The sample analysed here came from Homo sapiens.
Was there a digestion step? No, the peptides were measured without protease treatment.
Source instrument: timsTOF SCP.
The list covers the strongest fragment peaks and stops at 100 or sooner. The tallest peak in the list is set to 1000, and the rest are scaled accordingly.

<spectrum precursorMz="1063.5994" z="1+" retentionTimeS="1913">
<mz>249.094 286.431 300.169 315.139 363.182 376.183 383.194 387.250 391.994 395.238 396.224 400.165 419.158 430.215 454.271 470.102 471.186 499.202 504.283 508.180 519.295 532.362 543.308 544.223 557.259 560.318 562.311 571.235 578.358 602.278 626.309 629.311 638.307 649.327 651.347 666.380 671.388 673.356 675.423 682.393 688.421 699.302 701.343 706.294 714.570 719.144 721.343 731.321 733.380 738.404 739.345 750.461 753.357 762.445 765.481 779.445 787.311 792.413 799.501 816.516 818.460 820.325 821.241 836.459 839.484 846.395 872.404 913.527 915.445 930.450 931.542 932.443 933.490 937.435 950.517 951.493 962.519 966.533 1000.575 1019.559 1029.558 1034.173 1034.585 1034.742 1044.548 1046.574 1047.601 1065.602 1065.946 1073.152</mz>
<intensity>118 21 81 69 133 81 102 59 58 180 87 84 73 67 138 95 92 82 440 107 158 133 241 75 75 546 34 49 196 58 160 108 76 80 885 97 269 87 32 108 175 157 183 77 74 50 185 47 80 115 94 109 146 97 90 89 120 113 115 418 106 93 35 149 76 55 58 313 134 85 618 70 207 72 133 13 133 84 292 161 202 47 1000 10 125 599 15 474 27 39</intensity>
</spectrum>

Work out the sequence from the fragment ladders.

At charge 1+, a precursor m/z of 1063.5994 gives a neutral mass of 1062.592 Da.

y fragments, read from the C-terminus, starting with one water and one proton (19.018):
y? 376.183: +357.165 = a gap, not read here
y? 504.283: +128.100 = K
y? 651.347: +147.064 = F
y? 779.445: +128.098 = K
y? 836.459: +57.014 = G
y? 950.517: +114.058 = N
MH+ exceeds the last y ion by 113.08, corresponding to L/I

The b ladder begins at 1.007 (a proton) and is read from the N-terminus:
b? 560.318: +559.311 = a gap, not read here
b? 688.421: +128.103 = K
b? 816.516: +128.095 = K
b? 931.542: +115.026 = D
Going from the last b ion to the whole peptide (MH+ minus water): 114.05 = N

Assigned peptide INGKFKKDN, theoretical mass 1062.582 Da. These steps cannot tell L from I.

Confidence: 99%
Fragment annotation: int NGK (300.17), y3 (376.18), b4-H2O (395.24), b4-NH3 (396.22), y4 (504.28), int FKKD (519.30), int KFKK (532.36), b5-NH3 (543.31), b5 (560.32), y5 (651.35), b6-NH3 (671.39), b6 (688.42), y6 (779.45), b7-NH3 (799.50), b7 (816.52), y7-H2O (818.46), y7 (836.46), b8-H2O (913.53), b8 (931.54), y8-NH3 (933.49), y8 (950.52), precursor-NH3 (1046.57)